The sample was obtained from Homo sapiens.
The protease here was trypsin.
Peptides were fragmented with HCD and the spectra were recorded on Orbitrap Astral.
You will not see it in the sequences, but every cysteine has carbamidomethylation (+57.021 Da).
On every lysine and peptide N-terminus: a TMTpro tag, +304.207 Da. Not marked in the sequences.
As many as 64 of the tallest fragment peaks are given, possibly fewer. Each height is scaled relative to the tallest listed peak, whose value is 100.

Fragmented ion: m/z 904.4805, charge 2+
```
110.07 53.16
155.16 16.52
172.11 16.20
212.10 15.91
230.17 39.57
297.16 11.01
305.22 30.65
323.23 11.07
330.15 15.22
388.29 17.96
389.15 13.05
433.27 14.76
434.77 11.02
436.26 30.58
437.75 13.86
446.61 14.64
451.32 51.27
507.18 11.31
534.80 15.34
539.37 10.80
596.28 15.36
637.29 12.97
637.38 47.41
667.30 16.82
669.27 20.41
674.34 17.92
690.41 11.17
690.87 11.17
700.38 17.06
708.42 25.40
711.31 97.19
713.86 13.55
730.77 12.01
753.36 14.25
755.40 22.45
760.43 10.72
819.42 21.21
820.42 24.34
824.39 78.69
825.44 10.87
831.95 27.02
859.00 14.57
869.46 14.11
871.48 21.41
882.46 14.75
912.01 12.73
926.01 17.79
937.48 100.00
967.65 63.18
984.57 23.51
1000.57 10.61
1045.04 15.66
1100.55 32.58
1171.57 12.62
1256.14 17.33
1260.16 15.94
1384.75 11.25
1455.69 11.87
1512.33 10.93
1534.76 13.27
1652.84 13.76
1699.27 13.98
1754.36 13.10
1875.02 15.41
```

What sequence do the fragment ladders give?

The neutral mass is 1806.946 Da for the 2+ precursor at m/z 904.4805.

y ladder as read from the C-terminus, with water plus a proton (19.018) as the base:
y1 451.32: +432.30 = K(+304.21)
y ion 637.38: +186.06 = a gap that could be W, or A + D, or E + G
y ion 708.42: +71.04 = A
y ion 871.48: +163.06 = Y
y ion 984.57: +113.09 = L/I
Final y -> MH+: 823.38 = a gap of unknown composition

b ladder from the N-terminus, baseline proton = 1.007:
b2 596.28: +595.27 = a gap that could be C(+57.02) + M, after taking off the terminal +304.21
b3 711.31: +115.03 = D
b4 824.39: +113.08 = L/I
b5 937.48: +113.09 = L/I
b6 1100.55: +163.07 = Y
b7 1171.57: +71.02 = A
Step from the final b ion to the whole peptide (MH+ - H2O): 618.37 = a gap that could be K(+304.21) + W

Together the steps give [595.27 Da]DLLYA[186.06 Da]K, with each open stretch written as its mass. Leu and Ile weigh the same, so both are written L.

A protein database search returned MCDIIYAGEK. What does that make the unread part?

595.27 Da is [+304.2071]-MC[+57.0215], whose residues add up to 595.278.
186.06 Da is GE, whose residues add up to 186.064.
Calculated mass 1806.951 Da; observed 1806.946 Da.

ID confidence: 0.99
Identified fragments:
937.48,b5
711.31,b3
824.39,b4
451.32,y1
637.38,y3
1100.55,b6
305.22,cleaved tag
708.42,y4
984.57,y6
871.48,y5
596.28,b2
389.15,internal-CDI
1171.57,b7
690.41,y4-H2O